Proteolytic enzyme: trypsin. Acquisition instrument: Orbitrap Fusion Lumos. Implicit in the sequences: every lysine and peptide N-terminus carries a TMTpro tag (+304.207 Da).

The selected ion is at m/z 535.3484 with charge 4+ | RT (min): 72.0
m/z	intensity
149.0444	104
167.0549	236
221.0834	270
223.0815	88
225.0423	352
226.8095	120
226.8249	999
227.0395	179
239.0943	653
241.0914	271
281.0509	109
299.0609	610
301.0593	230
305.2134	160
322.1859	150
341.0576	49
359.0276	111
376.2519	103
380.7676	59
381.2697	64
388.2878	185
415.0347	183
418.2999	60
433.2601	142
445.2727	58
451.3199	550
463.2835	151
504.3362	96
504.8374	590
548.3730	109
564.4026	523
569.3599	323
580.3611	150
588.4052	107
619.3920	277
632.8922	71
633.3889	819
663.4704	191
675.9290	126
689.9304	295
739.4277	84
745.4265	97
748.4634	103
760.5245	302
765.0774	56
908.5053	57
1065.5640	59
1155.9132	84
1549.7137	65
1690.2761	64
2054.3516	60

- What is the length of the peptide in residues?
  11 amino acid residues.

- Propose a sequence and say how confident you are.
  ASIKEQLPVLK
Reliability: 99%

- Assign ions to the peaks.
  whole tag = 305.2134 | b1+ = 376.2519 | y4++ = 380.7676 | b2-H2O+ = 445.2727 | y1+ = 451.3199 | b2+ = 463.2835 | b4++ = 504.8374 | a3+ = 548.3730 | y2+ = 564.4026 | b5++ = 569.3599 | b6++ = 633.3889 | y3+ = 663.4704 | b7++ = 689.9304 | y4+ = 760.5245

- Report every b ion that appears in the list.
  b1, b2, b4, b5, b6 and b7.